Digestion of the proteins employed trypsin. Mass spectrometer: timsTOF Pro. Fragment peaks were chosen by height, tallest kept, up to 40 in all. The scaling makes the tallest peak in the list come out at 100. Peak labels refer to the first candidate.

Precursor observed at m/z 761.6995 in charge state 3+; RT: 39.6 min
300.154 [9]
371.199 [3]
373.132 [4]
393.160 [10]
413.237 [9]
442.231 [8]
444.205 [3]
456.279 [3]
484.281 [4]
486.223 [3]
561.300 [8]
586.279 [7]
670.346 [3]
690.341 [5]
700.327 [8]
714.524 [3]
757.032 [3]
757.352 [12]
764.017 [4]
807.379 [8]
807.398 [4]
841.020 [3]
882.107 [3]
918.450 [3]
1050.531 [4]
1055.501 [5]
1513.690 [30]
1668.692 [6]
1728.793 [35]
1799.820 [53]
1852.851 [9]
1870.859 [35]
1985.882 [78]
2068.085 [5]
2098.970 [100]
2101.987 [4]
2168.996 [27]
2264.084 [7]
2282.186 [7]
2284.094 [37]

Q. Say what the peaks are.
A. 561.300 y5 | 690.341 y6 | 918.450 y8 | 1055.501 y9 | 807.379 y14++ | 1728.793 y15 | 1799.820 y16 | 1870.859 y17 | 1985.882 y18 | 2098.970 y19 | 700.327 y19+++ | 413.237 b4 | 484.281 b5 | 670.346 b7 | 1852.851 y17-H2O | 456.279 a5 | 300.154 int. AID

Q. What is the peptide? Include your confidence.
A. LAIDAADVGTWDHDLETGEVR (confidence 99%)